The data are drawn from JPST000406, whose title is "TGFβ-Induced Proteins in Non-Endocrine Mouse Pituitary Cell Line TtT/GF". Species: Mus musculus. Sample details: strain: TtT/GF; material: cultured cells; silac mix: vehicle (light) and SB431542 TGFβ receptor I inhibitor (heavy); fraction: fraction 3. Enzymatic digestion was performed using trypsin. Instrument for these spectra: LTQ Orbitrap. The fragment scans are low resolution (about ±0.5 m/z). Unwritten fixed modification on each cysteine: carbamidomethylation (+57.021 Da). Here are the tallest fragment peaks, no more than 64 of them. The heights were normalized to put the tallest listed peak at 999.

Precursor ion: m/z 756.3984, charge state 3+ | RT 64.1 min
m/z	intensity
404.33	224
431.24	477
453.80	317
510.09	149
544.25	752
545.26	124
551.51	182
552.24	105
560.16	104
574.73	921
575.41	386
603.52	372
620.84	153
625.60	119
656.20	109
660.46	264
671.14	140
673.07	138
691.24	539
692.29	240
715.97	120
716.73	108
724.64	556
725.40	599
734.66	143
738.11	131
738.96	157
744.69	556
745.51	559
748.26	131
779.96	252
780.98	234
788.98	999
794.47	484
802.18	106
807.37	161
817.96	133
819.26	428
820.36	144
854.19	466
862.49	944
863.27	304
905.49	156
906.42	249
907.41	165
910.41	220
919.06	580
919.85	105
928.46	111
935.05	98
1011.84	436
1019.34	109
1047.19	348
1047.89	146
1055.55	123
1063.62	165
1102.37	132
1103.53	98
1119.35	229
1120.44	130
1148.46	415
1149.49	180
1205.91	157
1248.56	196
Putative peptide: K(+6.02)DGFYR(+6.02)QVNQISGAHNTADK(+6.02) (50%)
Measured neutral mass: 2266.173 Da
Explained peaks:
b14++	788.98
y11++	574.73
y14++	744.69
b12++	724.64
y6	691.24
y8	819.26
b14-H2O++	779.96
y9	906.42
y6 13C	692.29
b10	1248.56
b16-H2O++	905.49
y10++	510.09
y8 13C	820.36
b12-H2O++	715.97
y10	1019.34
y8-NH3	802.18